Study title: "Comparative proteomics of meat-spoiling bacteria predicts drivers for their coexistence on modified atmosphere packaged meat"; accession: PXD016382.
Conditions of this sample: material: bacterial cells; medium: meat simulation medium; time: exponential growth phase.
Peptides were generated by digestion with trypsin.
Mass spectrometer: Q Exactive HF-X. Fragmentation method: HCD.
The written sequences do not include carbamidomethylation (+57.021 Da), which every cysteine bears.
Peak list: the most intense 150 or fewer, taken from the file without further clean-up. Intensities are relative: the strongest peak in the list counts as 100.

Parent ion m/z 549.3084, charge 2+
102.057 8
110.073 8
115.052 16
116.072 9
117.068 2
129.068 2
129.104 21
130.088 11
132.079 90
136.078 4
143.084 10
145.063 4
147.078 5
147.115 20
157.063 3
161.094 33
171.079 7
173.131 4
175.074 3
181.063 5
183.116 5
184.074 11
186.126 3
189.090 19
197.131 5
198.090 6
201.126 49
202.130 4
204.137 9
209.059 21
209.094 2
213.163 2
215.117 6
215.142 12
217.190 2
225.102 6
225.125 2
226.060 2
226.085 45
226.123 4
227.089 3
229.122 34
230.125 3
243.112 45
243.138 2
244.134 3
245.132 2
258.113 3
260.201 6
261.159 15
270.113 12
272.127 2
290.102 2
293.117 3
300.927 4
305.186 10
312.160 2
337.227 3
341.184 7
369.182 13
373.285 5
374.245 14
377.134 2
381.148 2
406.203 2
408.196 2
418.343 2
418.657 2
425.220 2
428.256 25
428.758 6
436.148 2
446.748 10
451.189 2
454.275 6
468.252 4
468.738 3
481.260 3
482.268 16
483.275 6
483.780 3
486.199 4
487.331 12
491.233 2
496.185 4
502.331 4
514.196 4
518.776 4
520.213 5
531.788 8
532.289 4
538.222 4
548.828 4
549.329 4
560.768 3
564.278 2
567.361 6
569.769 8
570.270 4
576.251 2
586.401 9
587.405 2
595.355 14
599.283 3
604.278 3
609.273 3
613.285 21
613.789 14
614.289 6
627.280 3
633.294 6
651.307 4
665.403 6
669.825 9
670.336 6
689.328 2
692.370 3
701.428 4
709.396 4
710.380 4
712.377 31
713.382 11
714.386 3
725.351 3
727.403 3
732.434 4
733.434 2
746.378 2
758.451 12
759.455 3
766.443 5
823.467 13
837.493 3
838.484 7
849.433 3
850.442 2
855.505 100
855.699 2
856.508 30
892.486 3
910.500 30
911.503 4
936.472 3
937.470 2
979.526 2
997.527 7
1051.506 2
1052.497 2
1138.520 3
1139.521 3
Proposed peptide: NQPGDVLLNK (prob. 99%)
PTMs: none | Calculated monoisotopic mass: 1096.5877 Da | Explained intensity: 36% | Bond coverage: 8 of 9 | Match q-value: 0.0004 | Precursor neutral mass: 1096.602 Da
What each peak is:
129.104 → y1-18
130.088 → y1-17
147.115 → y1
215.117 → a2
225.102 → b2-18
226.085 → b2-17
227.089 → b2-17 13C
243.112 → b2
244.134 → y2-17
261.159 → y2
270.113 → int. PGD
272.127 → int. GDV
369.182 → int. PGDV
374.245 → y3
428.256 → y8(2+)
428.758 → y8(2+) 13C
482.268 → int. PGDVL
483.275 → int. PGDVL 13C
487.331 → y4
586.401 → y5
587.405 → y5 13C
595.355 → int. PGDVLL
701.428 → y6
758.451 → y7
759.455 → y7 13C
837.493 → y8-18
838.484 → y8-17
855.505 → y8
856.508 → y8 13C
Another precursor seems to contribute: TSSGTYEIIK [z=2] - b2 189.090, y2 260.201, y3 373.285, y4 502.331, y6 766.443, y7 823.467, y8 910.500, y9 997.527